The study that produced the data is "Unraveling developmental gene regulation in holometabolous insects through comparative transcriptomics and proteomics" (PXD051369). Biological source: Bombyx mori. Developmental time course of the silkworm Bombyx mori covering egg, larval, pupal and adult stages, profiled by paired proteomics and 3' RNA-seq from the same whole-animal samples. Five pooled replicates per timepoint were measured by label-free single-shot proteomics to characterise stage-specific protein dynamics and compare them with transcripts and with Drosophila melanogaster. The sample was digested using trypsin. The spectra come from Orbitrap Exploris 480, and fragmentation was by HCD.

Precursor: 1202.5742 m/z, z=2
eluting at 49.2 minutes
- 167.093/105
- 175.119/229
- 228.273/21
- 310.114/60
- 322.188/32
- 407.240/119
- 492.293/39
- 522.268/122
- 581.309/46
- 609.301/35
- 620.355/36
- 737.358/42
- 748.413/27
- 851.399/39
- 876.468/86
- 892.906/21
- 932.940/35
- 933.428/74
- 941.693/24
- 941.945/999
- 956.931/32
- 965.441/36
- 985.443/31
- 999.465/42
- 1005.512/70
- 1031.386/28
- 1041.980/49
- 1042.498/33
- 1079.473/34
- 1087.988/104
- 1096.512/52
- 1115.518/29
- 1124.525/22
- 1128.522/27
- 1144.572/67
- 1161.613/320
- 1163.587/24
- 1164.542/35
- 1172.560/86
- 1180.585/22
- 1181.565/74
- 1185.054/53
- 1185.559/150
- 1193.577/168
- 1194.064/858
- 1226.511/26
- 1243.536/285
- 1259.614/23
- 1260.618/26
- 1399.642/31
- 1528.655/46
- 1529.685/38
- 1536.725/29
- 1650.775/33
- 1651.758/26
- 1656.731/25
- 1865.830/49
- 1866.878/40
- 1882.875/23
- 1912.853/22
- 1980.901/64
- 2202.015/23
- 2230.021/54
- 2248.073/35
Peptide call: (+43.01)-IIHDSQNNYDREQQQGLFR, about even
Precursor neutral mass: 2403.134 Da
Peak annotations:
175.119 y1 +R
322.188 y2 +F
492.293 y4 +GL
620.355 y5 +Q
748.413 y6 +Q
876.468 y7 +Q
1005.512 y8 +E
1161.613 y9 +R
581.309 y9^2
1882.875 y15
941.945 y15^2
999.465 y16^2 +D
2248.073 y18 +IH
1124.525 y18^2
407.240 b3 +(+43.01)-IIH
522.268 b4 +D
609.301 b5 +S
737.358 b6 +Q
851.399 b7 +N
965.441 b8 +N
1128.522 b9 +Y
1243.536 b10 +D
1399.642 b11 +R
1656.731 b13 +EQ
892.906 b14^2 +Q
1912.853 b15 +Q
956.931 b15^2
985.443 b16^2 +G
1041.980 b17^2 +L
2230.021 b18 +F
1115.518 b18^2
1144.572 y9-17
1259.614 y10-17
1536.725 y12-17
1650.775 y13-17
1865.830 y15-17
932.940 y15-18^2
933.428 y15-17^2
1980.901 y16-17
1226.511 b10-17
1193.577 p-18^2
1194.064 p-17^2
1260.618 y10-17 isotope